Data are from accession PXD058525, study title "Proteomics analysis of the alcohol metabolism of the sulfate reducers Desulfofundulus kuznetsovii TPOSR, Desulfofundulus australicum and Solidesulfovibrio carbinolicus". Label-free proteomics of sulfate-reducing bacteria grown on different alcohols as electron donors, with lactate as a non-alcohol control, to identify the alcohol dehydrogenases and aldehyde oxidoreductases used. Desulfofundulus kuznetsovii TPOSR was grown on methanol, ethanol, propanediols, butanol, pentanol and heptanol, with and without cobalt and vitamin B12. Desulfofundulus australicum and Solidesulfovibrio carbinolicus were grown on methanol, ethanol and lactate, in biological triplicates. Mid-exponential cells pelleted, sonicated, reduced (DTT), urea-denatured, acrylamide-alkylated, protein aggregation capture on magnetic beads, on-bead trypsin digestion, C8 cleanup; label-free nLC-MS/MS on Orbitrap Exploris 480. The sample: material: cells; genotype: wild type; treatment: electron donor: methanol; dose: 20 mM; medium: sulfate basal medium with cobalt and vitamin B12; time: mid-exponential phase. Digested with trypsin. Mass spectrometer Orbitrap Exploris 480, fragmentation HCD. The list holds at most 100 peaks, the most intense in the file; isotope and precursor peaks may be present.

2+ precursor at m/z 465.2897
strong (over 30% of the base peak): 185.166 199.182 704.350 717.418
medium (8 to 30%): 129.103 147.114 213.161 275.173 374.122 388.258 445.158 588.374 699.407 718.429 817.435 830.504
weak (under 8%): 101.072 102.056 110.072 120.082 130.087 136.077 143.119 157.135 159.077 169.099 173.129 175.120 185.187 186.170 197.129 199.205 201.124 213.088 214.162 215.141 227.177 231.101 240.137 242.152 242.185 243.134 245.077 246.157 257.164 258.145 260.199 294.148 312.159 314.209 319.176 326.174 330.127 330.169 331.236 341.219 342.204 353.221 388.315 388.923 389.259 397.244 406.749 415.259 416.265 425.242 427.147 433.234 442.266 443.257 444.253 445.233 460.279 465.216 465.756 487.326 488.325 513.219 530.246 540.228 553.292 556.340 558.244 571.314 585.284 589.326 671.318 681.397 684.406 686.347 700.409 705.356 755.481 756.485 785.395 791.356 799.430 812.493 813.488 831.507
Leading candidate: VLETVLQK 0.99
Modified residues: none
Molecular formula: C42H76N10O13
Explained intensity: 50%
Protein: Chemotaxis protein (C3Y92_16585, A0A4P6HNF8)
Position in protein: 223-230
Measured neutral mass: 928.565 Da
Order taken from the database: none
Annotation:
  717.418 y6
  185.166 a2
  830.504 y7
  588.374 y5
  213.161 b2
  388.258 y3
  129.103 y1-18
  699.407 y6-18
  147.114 y1
  275.173 y2
  831.507 y7 isotope
  700.409 y6-18 isotope
  258.145 y2-17
  443.257 b4
  330.169 int. ETV
  487.326 y4
  312.159 int. ETV-18
  130.087 y1-17
  425.242 b4-18
  242.152 int. LQ
  215.141 int. LE-28
  243.134 int. LE
  201.124 int. TV
  186.170 a2 isotope
  389.259 y3 isotope
  257.164 y2-18
  812.493 y7-18
  102.056 imm. E
  213.088 int. ET-18
  342.204 b3
  406.749 y7-18^2+
  341.219 int. VLQ
  442.266 int. TVLQ
  101.072 imm. Q
  214.162 b2 isotope
  173.129 int. TV-28
  415.259 a4
  488.325 y4 isotope
  231.101 int. ET
  314.209 a3
Likely interfering peptide: LIDEEALK/2 at m/z 465.76, with b2 227.177, y2 260.199, y3 331.236, y4 460.279, y5 589.326, y6 704.350, y7 817.435